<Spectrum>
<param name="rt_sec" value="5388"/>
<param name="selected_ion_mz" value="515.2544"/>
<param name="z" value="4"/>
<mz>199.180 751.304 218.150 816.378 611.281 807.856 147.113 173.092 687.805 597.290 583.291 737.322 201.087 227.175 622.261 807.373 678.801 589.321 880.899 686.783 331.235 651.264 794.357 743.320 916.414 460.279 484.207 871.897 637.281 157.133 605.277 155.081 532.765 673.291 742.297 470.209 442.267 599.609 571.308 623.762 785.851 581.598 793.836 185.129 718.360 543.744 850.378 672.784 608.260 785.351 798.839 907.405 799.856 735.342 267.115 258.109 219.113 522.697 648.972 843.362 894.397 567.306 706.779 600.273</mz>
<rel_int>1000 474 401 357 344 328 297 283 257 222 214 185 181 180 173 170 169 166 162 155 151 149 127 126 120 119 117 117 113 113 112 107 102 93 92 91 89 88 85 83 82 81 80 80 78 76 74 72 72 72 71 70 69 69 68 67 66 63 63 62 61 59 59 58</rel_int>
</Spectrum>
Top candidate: LIAEGTVTLQEFEEEIAK with a calcium ion in place of two protons (+37.947 Da); the site is not settled [0.90]
Species: Mus musculus | Observed mass: 2056.988 Da
Interpreted peaks: {"147.113": "y1", "157.133": "int. IA-CO", "173.092": "int. AE-CO", "185.129": "int. IA", "199.180": "a2", "201.087": "int. AE", "218.150": "y2", "227.175": "b2", "258.109": "int. AEG", "331.235": "y3", "442.267": "y4-H2O", "460.279": "y4", "567.306": "b6-H2O", "571.308": "y5-H2O", "589.321": "y5", "637.281": "y10(2+)", "678.801": "y11-H2O(2+)", "687.805": "y11(2+)", "718.360": "y6", "807.373": "y14-H2O(2+)", "807.856": "y14-NH3(2+)", "816.378": "y14(2+)", "871.897": "y15-H2O(2+)", "880.899": "y15(2+)", "907.405": "y16-H2O(2+)", "916.414": "y16(2+)"}

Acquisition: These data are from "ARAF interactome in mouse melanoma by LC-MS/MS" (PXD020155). The sample was sourced from Mus musculus. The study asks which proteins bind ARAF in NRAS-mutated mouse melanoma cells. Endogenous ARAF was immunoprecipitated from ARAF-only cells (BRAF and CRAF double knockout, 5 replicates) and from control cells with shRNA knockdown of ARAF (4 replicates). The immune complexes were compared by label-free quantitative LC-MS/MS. Recorded for this sample: strain: NRAS-mutated mouse melanoma cells; material: cultured melanoma cells; medium: HAM F-12 with 10% fetal bovine serum; extract: anti-ARAF immunoprecipitation, on-bead tryptic digest. The proteins had been digested by trypsin. Instrument used: Q Exactive HF-X. Fragmentation used: HCD.